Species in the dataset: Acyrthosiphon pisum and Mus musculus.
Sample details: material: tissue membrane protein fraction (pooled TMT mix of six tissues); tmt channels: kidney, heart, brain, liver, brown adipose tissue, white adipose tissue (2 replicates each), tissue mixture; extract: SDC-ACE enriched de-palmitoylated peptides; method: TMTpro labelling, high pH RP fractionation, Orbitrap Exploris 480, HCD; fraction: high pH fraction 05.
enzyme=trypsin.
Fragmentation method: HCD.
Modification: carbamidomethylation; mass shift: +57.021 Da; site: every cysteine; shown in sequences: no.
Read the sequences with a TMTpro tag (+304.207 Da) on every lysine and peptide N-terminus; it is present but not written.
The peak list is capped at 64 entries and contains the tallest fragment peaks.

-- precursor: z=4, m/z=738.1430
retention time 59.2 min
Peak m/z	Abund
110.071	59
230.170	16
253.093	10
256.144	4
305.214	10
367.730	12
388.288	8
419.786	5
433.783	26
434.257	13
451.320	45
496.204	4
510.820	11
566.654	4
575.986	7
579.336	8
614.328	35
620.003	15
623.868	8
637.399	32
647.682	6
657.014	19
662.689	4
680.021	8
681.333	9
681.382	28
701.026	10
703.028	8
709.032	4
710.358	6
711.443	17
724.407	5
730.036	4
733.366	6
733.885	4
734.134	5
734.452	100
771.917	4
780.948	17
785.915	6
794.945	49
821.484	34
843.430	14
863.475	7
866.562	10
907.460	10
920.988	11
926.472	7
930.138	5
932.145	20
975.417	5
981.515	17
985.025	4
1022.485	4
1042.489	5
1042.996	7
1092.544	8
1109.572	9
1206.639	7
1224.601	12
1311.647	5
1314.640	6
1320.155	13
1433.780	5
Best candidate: EKPGPEDNLHDQCSPWK (confidence 99%)
Chemical formula: C111[13C]21H204N28[15N]6O39S | Residues whose order the peaks leave open: P3-G4, P5-E6, N8-L9
Labelled peaks: y(1) = 451.320, y(2) = 637.399, y(3) = 734.452, y(3)^2 = 367.730, y(4) = 821.484, y(5) = 981.515, y(6) = 1109.572, y(7) = 1224.601, y(8)^2 = 681.333, y(15)^2 = 1042.489, b(1) = 434.257, b(2) = 866.562, b(2)^2 = 433.783, b(4)^2 = 510.820, b(6)^2 = 623.868, b(7)^2 = 681.382, b(9)^2 = 794.945, b(10)^2 = 863.475, b(10)^3 = 575.986, b(11)^2 = 920.988, b(11)^3 = 614.328, b(12)^2 = 985.025, b(12)^3 = 657.014, b(13)^3 = 710.358, y(6)-NH3 = 1092.544, prec-NH3^4 = 733.885, internal HD = 253.093, internal PGPED = 496.204, Imm-H = 110.071, tag ion = 305.214, prec-NH3^4 iso1 = 734.134, y(15)^2 iso1 = 1042.996